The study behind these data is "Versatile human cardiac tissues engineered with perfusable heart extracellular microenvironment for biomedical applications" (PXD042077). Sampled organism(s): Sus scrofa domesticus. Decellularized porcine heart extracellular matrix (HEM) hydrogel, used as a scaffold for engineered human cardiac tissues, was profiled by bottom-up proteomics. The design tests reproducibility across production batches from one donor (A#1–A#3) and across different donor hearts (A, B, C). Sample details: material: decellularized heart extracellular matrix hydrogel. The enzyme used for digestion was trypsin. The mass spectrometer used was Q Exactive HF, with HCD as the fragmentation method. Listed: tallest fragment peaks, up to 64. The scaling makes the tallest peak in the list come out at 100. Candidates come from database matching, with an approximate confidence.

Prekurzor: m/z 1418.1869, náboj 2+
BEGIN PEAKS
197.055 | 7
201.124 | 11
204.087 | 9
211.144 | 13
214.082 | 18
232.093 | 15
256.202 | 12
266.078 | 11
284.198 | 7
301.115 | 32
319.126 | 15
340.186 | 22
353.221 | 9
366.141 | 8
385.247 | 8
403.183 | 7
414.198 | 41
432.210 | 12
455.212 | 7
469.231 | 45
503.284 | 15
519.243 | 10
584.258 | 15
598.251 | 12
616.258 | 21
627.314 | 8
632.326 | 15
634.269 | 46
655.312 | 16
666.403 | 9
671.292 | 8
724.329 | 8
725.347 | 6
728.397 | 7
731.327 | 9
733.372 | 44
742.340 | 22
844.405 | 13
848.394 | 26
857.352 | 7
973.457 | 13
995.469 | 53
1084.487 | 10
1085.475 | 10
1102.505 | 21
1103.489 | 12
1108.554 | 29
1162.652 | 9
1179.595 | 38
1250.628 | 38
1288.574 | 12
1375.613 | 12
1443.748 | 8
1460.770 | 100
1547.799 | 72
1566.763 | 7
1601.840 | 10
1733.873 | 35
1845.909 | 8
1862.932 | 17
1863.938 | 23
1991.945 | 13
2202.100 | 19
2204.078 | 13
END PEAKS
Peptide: [Carbamidomethyl]-SSSLSDPLEEWSPIAAIFDTENLEK (75%); none of these (25%)
Assigned peaks: y13 at 1460.770, y14 at 1547.799, y8 at 995.469, b6 at 634.269, PLEE internal at 469.231, y6 at 733.372, b4-H2O at 414.198, y10 at 1179.595, y11 at 1250.628, y15 at 1733.873, b3-H2O at 301.115, y9 at 1108.554, y7 at 848.394, y16 isotope at 1863.938, PLEEWS internal at 742.340, PLE internal at 340.186, b10 at 1102.505, b6-H2O at 616.258, y19 at 2202.100, b2-H2O at 214.082, y16 at 1862.932, PLEEW internal at 655.312, y4 at 503.284, b3 at 319.126, b2 at 232.093, y5 at 632.326, b8 at 844.405, y17 at 1991.945, b9 at 973.457, PL internal at 211.144, b4 at 432.210, b11 at 1288.574, b12 at 1375.613, SL internal at 201.124, b5 at 519.243, b10-H2O at 1084.487, b7 at 731.327, PIAA internal at 353.221, y13-NH3 at 1443.748, y16-NH3 at 1845.909, DPLE internal at 455.212, SLSD internal at 403.183